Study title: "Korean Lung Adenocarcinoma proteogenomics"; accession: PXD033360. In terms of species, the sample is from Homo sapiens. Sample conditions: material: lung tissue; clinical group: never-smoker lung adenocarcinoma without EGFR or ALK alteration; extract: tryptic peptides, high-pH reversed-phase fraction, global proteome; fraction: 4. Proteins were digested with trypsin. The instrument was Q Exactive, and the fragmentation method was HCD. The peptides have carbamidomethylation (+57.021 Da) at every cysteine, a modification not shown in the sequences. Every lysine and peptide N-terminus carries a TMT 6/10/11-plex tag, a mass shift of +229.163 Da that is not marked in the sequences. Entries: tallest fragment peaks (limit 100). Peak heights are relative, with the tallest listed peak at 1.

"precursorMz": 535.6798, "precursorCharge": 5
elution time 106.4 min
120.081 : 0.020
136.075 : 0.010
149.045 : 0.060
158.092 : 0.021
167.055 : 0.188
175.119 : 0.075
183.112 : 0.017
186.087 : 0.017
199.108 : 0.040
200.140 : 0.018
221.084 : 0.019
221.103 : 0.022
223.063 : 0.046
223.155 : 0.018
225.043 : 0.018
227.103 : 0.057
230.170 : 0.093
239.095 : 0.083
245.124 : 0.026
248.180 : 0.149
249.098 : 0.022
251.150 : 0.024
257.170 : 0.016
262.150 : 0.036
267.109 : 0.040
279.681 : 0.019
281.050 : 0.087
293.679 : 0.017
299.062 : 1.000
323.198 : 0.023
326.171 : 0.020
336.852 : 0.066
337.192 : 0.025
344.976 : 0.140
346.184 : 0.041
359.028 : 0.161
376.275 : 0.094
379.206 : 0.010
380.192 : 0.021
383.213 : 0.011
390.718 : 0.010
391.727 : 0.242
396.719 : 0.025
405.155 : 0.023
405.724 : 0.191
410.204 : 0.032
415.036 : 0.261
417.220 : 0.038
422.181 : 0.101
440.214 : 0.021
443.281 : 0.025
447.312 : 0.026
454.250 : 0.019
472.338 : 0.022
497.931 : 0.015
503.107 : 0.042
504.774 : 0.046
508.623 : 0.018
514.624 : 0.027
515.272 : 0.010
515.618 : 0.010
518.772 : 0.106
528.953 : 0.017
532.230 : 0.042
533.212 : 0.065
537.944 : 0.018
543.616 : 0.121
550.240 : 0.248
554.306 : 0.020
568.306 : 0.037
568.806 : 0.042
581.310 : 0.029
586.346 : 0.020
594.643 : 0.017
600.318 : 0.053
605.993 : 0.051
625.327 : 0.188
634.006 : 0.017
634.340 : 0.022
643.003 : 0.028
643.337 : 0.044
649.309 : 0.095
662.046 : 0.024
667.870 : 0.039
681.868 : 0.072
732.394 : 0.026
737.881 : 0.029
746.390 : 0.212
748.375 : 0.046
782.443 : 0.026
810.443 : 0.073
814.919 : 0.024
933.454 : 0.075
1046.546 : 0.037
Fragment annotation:
- 158.092: y1-NH3
- 175.119: y1
- 230.170: intact tag
- 245.124: y2-NH3
- 262.150: y2
- 267.109: y4-NH3 2+
- 293.679: b3 2+
- 326.171: internal PEV
- 337.192: b4 2+
- 346.184: b7 3+
- 379.206: b8 3+
- 380.192: internal IEH
- 396.719: b5-H2O 2+
- 405.155: y3-NH3
- 405.724: b5 2+
- 417.220: b9 3+
- 422.181: y3
- 440.214: internal PEVN
- 454.250: b6 2+
- 497.931: b11 3+
- 518.772: b7 2+
- 532.230: y4-H2O
- 533.212: y4-NH3
- 543.616: b12 3+
- 550.240: y4
- 568.306: b8 2+
- 568.806: b8 2+ iso1
- 581.310: b13 3+
- 586.346: b3
- 600.318: b14 3+
- 625.327: b9 2+
- 643.003: b15 3+
- 643.337: b15 3+ iso1
- 649.309: y5
- 681.868: b10 2+
- 737.881: b11-NH3 2+
- 746.390: b11 2+
- 748.375: y6
- 782.443: a5
- 810.443: b5
- 814.919: b12 2+
- 933.454: y8
- 1046.546: y9
Candidate: RAESHPEVNIEHLGQVVQCSR, probability 0.99
Modifications: only the fixed ones
Chemical formula: C109[13C]4H185N36[15N]O36S
Theoretical neutral mass: 2673.3608 Da
Bond coverage: 18 of 20
Protein match: Mucin-5AC (MUC5AC, P98088)
Organism: Homo sapiens
Measured neutral mass: 2673.363 Da